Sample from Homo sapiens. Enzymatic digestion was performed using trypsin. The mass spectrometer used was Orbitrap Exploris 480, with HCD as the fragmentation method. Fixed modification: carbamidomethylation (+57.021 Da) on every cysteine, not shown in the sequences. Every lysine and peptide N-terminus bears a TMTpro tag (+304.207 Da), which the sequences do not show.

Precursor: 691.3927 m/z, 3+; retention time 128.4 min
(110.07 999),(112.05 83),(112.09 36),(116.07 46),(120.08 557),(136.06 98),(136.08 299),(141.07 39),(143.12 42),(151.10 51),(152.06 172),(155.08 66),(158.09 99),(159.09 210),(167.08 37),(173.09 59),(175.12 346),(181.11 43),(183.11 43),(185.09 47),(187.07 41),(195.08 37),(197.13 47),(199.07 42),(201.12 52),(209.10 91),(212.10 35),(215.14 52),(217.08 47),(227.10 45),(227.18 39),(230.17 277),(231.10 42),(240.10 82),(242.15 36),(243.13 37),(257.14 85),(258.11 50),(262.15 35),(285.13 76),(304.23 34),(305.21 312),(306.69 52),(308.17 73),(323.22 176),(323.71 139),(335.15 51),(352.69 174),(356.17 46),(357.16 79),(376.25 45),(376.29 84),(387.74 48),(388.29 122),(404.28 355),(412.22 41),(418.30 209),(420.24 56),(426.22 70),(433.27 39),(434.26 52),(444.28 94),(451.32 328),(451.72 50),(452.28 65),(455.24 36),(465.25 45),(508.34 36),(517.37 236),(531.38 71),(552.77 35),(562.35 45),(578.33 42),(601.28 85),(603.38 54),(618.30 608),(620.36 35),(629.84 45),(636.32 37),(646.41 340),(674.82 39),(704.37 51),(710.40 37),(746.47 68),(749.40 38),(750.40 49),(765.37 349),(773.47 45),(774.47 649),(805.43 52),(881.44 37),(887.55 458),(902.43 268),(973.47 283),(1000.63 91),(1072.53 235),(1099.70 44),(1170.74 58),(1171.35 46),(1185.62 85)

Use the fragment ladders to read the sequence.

The 3+ precursor ion, m/z 691.3927, has neutral mass 2071.156 Da.

y series | from C-terminus | start H2O + H+ (19.018):
y1 175.12: +156.10 = R
y2 262.15: +87.03 = S
y? 618.30: +356.15 = residues not identified by this step
y? 765.37: +147.07 = F
y? 902.43: +137.06 = H
y? 973.47: +71.04 = A
y? 1072.53: +99.06 = V
y? 1185.62: +113.09 = L/I
Gap from the last y ion to MH+: 886.54 = residues not identified by this step

From the N-terminus, the b series, with one proton (1.007) as its origin:
b1 404.28: +403.27 = V with the terminal +304.21
b2 517.37: +113.09 = L/I
b3 646.41: +129.04 = E
b4 774.47: +128.06 = Q
b5 887.55: +113.08 = L/I
b6 1000.63: +113.08 = L/I
b7 1099.70: +99.07 = V
b8 1170.74: +71.04 = A

Sequence with mass gaps: VLEQLLVAHF<356.15>SR. Each L may be isoleucine.

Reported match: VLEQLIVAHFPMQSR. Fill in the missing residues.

Gap 356.15 -> PMQ (356.152)
Calculated mass 2071.157 Da; observed 2071.156 Da.

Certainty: 0.99
Matched peaks:
mz,ion
110.07,imm. H
112.09,imm. R-NH3
120.08,imm. F
158.09,y1-NH3
175.12,y1
181.11,internal-AH-CO
209.10,internal-AH
215.14,internal-LE-CO
227.18,internal-LI
240.10,internal-EQ-H2O
242.15,internal-QL
243.13,internal-LE
257.14,internal-HF-CO
258.11,internal-EQ
262.15,y2
285.13,internal-HF
305.21,intact tag
308.17,internal-VAH
356.17,internal-AHF
357.16,internal-PMQ
376.29,a1
404.28,b1
451.72,y7^2
455.24,internal-VAHF
517.37,b2
601.28,y5-NH3
618.30,y5
646.41,b3
746.47,a4
765.37,y6
774.47,b4
887.55,b5
902.43,y7
973.47,y8
1000.63,b6
1072.53,y9
1099.70,b7
1170.74,b8
1185.62,y10